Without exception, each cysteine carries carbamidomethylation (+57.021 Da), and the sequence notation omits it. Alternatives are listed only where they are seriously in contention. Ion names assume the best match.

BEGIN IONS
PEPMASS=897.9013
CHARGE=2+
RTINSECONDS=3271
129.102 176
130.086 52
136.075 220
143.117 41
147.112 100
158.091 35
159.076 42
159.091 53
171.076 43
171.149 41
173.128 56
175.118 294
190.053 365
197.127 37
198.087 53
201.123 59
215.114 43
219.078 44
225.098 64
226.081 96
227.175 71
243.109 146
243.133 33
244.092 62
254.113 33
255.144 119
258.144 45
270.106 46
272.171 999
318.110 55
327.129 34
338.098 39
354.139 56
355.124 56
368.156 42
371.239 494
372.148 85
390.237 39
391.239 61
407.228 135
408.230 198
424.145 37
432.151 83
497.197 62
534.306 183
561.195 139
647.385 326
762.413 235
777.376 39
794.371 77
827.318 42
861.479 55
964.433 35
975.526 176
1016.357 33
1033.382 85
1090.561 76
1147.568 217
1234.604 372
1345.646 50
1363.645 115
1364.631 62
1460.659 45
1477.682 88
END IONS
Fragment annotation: 136.075 is imm. Y, 158.091 is y1-NH3, 175.118 is y1, 190.053 is b1, 197.127 is int(VP), 215.114 is int(QN-CO), 226.081 is int(NE-H2O), 243.109 is int(QN), 244.092 is int(NE), 254.113 is b2-CH4SO, 255.144 is y2-NH3, 272.171 is y2, 318.110 is b2, 354.139 is int(QNE-H2O), 368.156 is b3-CH4SO, 371.239 is y3, 372.148 is int(QNE), 432.151 is b3, 497.197 is b4-CH4SO, 534.306 is y4, 561.195 is b4, 647.385 is y5, 762.413 is y6, 794.371 is y14-H2O^2+, 861.479 is y7, 975.526 is y8, 1016.357 is b9-NH3, 1033.382 is b9, 1147.568 is y10, 1234.604 is y11, 1363.645 is y12, 1460.659 is y13-NH3, 1477.682 is y13
Putative peptide: (ac)-M(ox)QNESGDNVDLYVPR, 99%
Chemical formula: C74H115N21O29S
Monoisotopic mass: 1793.7890 Da
Precursor mass error: -0.5 ppm
Intensity explained: 74%
Backbone bonds with an ion: 13 of 14
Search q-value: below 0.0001
From protein: 40S ribosomal protein S21 (PTTT1_LOCUS33654, A0A8J9SAC0)
Protein positions: 1-15
Precursor neutral mass: 1793.788 Da

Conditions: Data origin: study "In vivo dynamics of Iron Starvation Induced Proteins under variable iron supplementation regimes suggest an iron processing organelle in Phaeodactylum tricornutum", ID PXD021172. Taxonomy: Phaeodactylum tricornutum. Conditions of this sample: material: cells. The peptides come from proteins digested with trypsin. The data come from Q Exactive Plus.